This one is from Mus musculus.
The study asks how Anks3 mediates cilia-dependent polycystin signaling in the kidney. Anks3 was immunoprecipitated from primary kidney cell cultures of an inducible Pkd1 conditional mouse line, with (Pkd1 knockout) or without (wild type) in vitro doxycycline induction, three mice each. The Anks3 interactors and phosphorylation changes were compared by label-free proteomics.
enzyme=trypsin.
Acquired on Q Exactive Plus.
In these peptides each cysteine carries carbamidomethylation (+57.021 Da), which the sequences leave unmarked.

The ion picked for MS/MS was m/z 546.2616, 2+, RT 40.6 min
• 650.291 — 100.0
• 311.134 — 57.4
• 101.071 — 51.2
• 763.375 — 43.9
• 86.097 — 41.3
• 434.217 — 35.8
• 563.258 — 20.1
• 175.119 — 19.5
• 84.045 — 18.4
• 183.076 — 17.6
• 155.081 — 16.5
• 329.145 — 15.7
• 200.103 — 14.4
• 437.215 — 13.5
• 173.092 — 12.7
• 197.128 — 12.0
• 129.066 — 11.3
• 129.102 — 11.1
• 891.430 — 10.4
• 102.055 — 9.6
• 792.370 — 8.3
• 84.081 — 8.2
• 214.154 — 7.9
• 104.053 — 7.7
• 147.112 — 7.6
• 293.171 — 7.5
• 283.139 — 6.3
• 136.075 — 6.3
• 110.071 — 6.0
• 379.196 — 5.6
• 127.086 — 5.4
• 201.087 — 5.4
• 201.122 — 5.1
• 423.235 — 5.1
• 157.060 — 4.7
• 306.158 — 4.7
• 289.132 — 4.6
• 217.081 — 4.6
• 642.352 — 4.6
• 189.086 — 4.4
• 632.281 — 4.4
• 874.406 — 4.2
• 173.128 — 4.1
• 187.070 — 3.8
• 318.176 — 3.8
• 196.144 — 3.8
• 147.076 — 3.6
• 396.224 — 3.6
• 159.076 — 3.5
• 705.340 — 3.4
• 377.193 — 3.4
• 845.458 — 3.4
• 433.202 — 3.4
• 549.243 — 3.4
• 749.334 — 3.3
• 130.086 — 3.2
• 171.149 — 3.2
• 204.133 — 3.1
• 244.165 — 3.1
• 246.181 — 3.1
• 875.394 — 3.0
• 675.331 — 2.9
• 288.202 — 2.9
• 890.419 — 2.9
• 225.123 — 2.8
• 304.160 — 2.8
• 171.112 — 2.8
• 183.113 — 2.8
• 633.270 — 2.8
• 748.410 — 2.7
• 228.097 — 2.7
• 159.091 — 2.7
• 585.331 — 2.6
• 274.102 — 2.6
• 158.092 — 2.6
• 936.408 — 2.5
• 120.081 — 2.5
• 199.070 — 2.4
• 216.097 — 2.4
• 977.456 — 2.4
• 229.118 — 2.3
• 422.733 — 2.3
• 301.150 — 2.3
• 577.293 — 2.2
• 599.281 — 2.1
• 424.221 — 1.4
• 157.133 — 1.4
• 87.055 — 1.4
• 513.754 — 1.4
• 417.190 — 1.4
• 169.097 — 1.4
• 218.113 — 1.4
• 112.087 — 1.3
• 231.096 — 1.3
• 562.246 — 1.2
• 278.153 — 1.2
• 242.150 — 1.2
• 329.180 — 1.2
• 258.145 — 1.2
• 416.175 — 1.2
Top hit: EAQISEGAMR 0.99
Modifications: none; Elemental formula: C43H74N14O17S; Monoisotopic mass: 1090.5077 Da; Mass error: +0.9 ppm; Explained intensity: 72%; Bonds covered: 8 of 9; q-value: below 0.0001; From protein: Laminin subunit gamma-2 (Lamc2, Q61092); Position in protein: 668-677; Species: Mus musculus; Precursor neutral mass: 1090.509 Da
What each peak is:
| m/z | ion |
|---|---|
| 84.045 | immonium E-H2O |
| 86.097 | immonium L/I |
| 101.071 | immonium Q |
| 102.055 | a1 |
| 104.053 | immonium M |
| 112.087 | immonium R-NH3 |
| 129.066 | int GA |
| 158.092 | y1-NH3 |
| 159.076 | int EG-CO |
| 173.092 | a2 |
| 173.128 | int IS-CO |
| 175.119 | y1 |
| 183.076 | b2-H2O |
| 183.113 | int IS-H2O |
| 187.070 | int EG |
| 189.086 | int SE-CO |
| 199.070 | int SE-H2O |
| 200.103 | int AQ |
| 201.087 | b2 |
| 201.122 | int IS |
| 214.154 | int QI-CO |
| 217.081 | int SE |
| 242.150 | int QI |
| 274.102 | int SEG |
| 289.132 | y2-NH3 |
| 301.150 | a3 |
| 306.158 | y2 |
| 311.134 | b3-H2O |
| 329.145 | b3 |
| 329.180 | int QIS |
| 377.193 | y3 |
| 417.190 | y4-NH3 |
| 424.221 | b4-H2O |
| 434.217 | y4 |
| 437.215 | y8-H2O++ |
| 563.258 | y5 |
| 632.281 | y6-H2O |
| 633.270 | y6-NH3 |
| 650.291 | y6 |
| 763.375 | y7 |
| 874.406 | y8-NH3 |
| 891.430 | y8 |